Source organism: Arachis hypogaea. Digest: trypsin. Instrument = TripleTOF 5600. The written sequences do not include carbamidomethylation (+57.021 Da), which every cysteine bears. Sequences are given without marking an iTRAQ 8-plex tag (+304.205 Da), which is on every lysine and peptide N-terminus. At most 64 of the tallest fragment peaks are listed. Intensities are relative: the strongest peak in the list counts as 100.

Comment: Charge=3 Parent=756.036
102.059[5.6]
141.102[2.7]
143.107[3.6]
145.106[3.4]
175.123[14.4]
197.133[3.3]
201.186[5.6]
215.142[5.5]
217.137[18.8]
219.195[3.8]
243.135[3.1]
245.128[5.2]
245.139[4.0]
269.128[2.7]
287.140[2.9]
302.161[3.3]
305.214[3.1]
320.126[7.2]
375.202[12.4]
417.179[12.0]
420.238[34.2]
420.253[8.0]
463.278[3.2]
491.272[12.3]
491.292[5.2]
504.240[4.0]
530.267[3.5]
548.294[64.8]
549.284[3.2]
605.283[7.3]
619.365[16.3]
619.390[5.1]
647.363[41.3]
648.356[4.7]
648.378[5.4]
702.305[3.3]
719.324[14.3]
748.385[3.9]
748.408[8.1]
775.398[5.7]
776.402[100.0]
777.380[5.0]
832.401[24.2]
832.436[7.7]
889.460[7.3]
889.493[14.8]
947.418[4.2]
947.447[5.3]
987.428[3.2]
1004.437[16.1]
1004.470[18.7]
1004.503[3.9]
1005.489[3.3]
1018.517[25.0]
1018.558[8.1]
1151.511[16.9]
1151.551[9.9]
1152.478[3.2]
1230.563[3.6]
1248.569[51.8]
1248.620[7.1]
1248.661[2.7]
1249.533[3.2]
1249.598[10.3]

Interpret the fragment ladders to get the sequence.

The uncharged mass of the precursor at m/z 756.036 (3+) is 2265.086 Da.

y ions read from the C-terminal end; the starting point is water plus a proton (19.018):
y ion 375.202: +356.184 = a stretch of undetermined residues
y ion 504.240: +129.038 = E
y ion 605.283: +101.043 = T
y ion 719.324: +114.041 = N
y ion 832.401: +113.077 = L/I
y ion 947.447: +115.046 = D
y ion 1004.470: +57.023 = G
y ion 1151.551: +147.081 = F
What remains between the final y ion and the whole peptide (MH+)? 1114.54 = a stretch of undetermined residues

b ions read from the N-terminal end; the starting point is a proton (1.007):
b1 420.238: +419.231 = D with the terminal +304.21
b2 491.272: +71.034 = A
b3 548.294: +57.022 = G
b4 647.363: +99.069 = V
b5 776.402: +129.039 = E
b6 889.493: +113.091 = L/I
b7 1018.517: +129.024 = E

b 1018.517 plus y 1151.551 differs from the neutral mass plus two protons by 97.03 = P

So far the sequence reads DAGVELEPFGDLNTE[356.184], with masses in place of the unread parts. Mass does not tell L from I, so L stands for either.

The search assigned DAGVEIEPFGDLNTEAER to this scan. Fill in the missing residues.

356.184 Da is AER, whose residues add up to 356.181.
Peptide mass: 2265.107 Da (calculated).

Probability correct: 99%
Peak labels: int PF (245.128); y_2-NH3+ (287.140); y_3+ (375.202); b_1+ (420.238); a_2+ (463.278); b_2+ (491.272); y_4+ (504.240); b_3+ (548.294); y_5+ (605.283); a_4+ (619.365); b_4+ (647.363); y_6-NH3+ (702.305); y_6+ (719.324); a_5+ (748.408); b_5+ (776.402); y_7+ (832.401); b_6+ (889.493); y_8+ (947.447); y_9-NH3+ (987.428); y_9+ (1004.470); b_7+ (1018.517); y_10+ (1151.551); y_11-H2O+ (1230.563); y_11+ (1248.569)